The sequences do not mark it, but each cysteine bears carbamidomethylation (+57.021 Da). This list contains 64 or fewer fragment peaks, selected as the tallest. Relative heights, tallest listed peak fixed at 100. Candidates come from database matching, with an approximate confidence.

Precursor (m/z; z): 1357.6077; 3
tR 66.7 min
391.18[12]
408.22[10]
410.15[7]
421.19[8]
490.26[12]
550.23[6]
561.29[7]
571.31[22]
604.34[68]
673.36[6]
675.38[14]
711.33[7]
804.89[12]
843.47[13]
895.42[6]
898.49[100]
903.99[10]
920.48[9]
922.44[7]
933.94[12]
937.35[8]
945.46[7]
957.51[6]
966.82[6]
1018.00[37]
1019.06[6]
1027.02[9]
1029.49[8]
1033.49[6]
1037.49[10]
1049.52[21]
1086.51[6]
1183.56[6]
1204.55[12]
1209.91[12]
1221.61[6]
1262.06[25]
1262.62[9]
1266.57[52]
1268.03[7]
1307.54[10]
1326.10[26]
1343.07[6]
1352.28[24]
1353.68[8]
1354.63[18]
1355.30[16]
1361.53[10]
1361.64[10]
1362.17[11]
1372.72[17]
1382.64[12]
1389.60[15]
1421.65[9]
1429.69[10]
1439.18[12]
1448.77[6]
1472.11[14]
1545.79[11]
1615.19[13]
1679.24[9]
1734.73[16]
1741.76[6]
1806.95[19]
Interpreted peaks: 408.22 y(4); 421.19 b(3); 550.23 b(4); 604.34 y(6); 675.38 y(7); 843.47 y(9); 937.35 b(7); 957.51 y(10); 1204.55 y(24)++; 1262.06 y(25)++; 1307.54 b(10); 1326.10 y(26)++; 1382.64 y(27)++; 1439.18 y(28)++
ID: YWAEEEEEQILQDGGNDNSQQAFNFGNNPAAPVGGFK (0.90)
Modified residues: none
Chemical formula: C178H252N48O63
Precursor mass error: +0.5 ppm
Intensity explained: 25%
Cleavages seen: 13 of 36
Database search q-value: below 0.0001
Measured neutral mass: 4069.801 Da
Order not shown by the fragments: Y1-A3, E8-Q9, G14-N27, P29-A30, P32-V33, G34-K37

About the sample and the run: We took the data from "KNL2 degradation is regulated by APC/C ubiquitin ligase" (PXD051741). The sample material stems from Arabidopsis thaliana. Sample conditions: extract: IgG bead affinity purification, in-gel tryptic digest. Digest: trypsin. Mass spectrometer: maXis.